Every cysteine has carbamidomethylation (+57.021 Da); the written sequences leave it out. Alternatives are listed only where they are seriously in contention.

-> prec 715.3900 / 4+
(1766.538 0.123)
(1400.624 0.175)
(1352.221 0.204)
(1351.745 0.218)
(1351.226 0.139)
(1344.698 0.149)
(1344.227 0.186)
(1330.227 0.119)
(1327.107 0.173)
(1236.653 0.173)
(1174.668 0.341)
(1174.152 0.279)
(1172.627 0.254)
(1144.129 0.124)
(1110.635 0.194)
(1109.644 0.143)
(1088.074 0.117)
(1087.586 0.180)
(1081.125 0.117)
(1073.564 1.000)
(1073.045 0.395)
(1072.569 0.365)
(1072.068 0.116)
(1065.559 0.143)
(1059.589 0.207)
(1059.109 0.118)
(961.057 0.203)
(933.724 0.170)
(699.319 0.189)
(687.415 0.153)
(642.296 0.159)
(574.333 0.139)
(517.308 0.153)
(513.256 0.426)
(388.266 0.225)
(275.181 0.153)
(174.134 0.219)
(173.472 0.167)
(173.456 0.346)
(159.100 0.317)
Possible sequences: {"RTIEGLRGPPPSGIATLVSGIAGEEPQR": "90%"}
PTMs: none
Molecular formula: C123H208N38O40
Precursor mass error: -3.5 ppm
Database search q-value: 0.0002
Source protein: Dynactin subunit 1 (Dctn1, O08788)
Position in protein: 1043-1070
Measured neutral mass: 2857.531 Da
Identified fragments:
159.100  z1
174.134  c1
275.181  c2
388.266  c3
513.256  z4
517.308  c4
574.333  c5
642.296  z5
687.415  c6
699.319  z6
1081.125  c22^2+
1109.644  c23^2+
1174.152  c24^2+
1236.653  z25^2+
1351.226  c27^2+

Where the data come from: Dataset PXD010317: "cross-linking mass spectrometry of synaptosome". Source organism: Mus musculus. Synaptosomes/microsomes isolated by sucrose-gradient centrifugation, cross-linked with 1 mM DSSO, reduced, alkylated, Lys-C/trypsin digested, SCX fractionated; C18 reversed-phase LC on Orbitrap with CID-MS2-MS3-ETD-MS2 acquisition. Sample details: run type: fraction series; strain: C57BL/6; material: hippocampus; extract: synaptosome fraction; treatment: DSSO cross-linking; fraction: SCX fraction 19. Digestion of the proteins employed trypsin. MS2 spectra: ETD, acquired on LTQ Orbitrap Elite.